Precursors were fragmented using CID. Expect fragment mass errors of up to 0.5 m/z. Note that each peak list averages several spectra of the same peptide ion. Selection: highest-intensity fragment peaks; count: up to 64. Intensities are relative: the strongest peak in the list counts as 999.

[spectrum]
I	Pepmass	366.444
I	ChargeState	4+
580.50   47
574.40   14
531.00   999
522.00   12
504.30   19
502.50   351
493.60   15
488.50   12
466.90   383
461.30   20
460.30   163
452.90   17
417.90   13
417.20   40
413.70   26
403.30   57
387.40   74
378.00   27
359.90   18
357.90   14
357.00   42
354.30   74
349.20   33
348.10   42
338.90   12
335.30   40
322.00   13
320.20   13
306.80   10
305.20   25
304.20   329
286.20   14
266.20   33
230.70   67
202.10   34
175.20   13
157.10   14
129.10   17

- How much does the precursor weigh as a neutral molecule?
  1461.747 Da, found by subtracting 1.00728 from the m/z and multiplying the difference by 4.

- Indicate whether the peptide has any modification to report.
  None.

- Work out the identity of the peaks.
  304.20 [y2 +ER], 403.30 [y3 +V], 460.30 [y4 +G], 230.70 [y4 2+], 266.20 [y5 2+ +A], 417.20 [b8 2+], 466.90 [b9 2+ +V], 502.50 [b10 2+ +A], 531.00 [b11 2+ +G], 580.50 [b12 2+ +V], 461.30 [y4 isotope]

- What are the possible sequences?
  SHPFGHAVVAGVER
Assignment confidence: near certain

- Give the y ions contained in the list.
  y2, y3, y4 and y5.

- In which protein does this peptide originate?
  Large ribosomal subunit protein eL27A (rpl2701, O14388), residues 35 to 48; number of other genes with the same peptide: 1.

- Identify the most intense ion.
  That peak, m/z 531.00, is b11 2+: the first 11 residues (SHPFGHAVVAG), charge 2+.